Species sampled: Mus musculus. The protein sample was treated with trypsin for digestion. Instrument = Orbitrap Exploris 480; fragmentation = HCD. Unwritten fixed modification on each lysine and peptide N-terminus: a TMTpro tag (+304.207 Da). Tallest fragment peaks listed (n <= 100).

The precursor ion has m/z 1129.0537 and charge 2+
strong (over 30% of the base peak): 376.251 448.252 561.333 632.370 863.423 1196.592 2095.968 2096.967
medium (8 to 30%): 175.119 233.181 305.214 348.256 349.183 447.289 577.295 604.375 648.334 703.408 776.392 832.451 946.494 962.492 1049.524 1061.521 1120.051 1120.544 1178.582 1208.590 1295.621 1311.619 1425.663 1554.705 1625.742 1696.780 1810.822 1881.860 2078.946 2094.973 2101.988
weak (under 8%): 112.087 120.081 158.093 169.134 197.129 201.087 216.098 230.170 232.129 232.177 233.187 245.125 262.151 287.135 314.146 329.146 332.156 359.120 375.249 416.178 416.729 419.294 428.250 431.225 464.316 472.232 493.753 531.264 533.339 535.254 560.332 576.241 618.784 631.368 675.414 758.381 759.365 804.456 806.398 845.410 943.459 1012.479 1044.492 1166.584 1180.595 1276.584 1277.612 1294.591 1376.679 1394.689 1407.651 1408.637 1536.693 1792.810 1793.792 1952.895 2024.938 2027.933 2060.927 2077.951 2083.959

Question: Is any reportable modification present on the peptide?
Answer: No modification to report.

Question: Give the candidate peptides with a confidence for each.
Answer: AANAAENDFSVSQAEVSSR [secure]

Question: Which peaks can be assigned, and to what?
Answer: 112.087: imm(R-NH3), 120.081: imm(F), 158.093: y1-NH3, 175.119: y1, 201.087: internal AE, 216.098: internal SQ, 245.125: y2-NH3, 262.151: y2, 287.135: internal SQA, 305.214: intact tag, 329.146: internal QAE, 332.156: y3-NH3, 348.256: a1, 349.183: y3, 359.120: internal END, 376.251: b1, 416.178: internal SQAE, 419.294: a2, 431.225: y4-NH3, 447.289: b2, 448.252: y4, 533.339: a3, 561.333: b3, 577.295: y5, 604.375: a4, 632.370: b4, 648.334: y6, 675.414: a5, 703.408: b5, 758.381: y7-H2O, 759.365: y7-NH3, 776.392: y7, 804.456: a6, 832.451: b6, 845.410: y8-H2O, 863.423: y8, 946.494: b7, 962.492: y9, 1044.492: b8-NH3, 1049.524: y10, 1061.521: b8, 1120.051: precursor-H2O²⁺, 1120.544: precursor-NH3²⁺, 1178.582: y11-H2O, 1180.595: a9, 1196.592: y11, 1208.590: b9, 1277.612: b10-H2O, 1294.591: y12-NH3, 1295.621: b10, 1311.619: y12, 1376.679: b11-H2O, 1394.689: b11, 1407.651: y13-H2O, 1408.637: y13-NH3, 1425.663: y13, 1536.693: y14-H2O, 1554.705: y14, 1625.742: y15, 1696.780: y16, 1793.792: y17-NH3, 1810.822: y17, 1881.860: y18

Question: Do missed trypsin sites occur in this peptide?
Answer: No site was missed.

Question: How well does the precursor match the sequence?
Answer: Error -0.6 ppm vs. calculated m/z 1129.0544.

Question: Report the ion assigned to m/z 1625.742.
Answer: m/z 1625.742 is y15: the last 15 residues (AENDFSVSQAEVSSR), charge 1+.